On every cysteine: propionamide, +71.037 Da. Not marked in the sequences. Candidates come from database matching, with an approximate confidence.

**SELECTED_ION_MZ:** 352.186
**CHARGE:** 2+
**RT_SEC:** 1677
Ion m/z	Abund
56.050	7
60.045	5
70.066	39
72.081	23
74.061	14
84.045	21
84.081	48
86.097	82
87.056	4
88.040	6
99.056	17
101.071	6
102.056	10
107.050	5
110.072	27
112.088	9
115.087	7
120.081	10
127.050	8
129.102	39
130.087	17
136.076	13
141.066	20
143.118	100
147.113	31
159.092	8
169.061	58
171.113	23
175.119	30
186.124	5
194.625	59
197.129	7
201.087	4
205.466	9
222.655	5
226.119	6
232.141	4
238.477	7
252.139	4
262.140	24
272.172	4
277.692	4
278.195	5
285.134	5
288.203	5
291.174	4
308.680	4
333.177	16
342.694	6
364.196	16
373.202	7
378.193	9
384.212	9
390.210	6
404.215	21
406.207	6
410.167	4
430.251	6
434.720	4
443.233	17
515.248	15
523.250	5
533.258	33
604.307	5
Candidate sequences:
1. GLEAADK (0.98)
Chemical formula: C29H50N8O12; Calculated mass: 702.3548 Da; Intensity explained: 47%; Bonds covered: 5 of 6; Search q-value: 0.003; Protein's organism: Homo sapiens; Precursor neutral mass: 702.357 Da; Order not shown by the fragments: G1-L2
Interpreted peaks: E-H2O immonium = 84.045, K-NH3 immonium = 84.081, L/I immonium = 86.097, D immonium = 88.040, E immonium = 102.056, y1-H2O+ = 129.102, y1-NH3+ = 130.087, a2+ = 143.118, y1+ = 147.113, b2+ = 171.113, y2+ = 262.140, y3+ = 333.177, y4+ = 404.215, y5-H2O+ = 515.248, y5+ = 533.258

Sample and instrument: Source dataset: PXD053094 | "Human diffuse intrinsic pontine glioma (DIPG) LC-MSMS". Organism(s): Homo sapiens. Conditions of this sample: material: anti-Flag immunoprecipitate from whole-cell lysate; extract: Flag affinity pull-down, SDS-PAGE gel bands. The enzyme used for digestion was trypsin. Spectra were acquired by HCD fragmentation; the instrument was Q Exactive HF.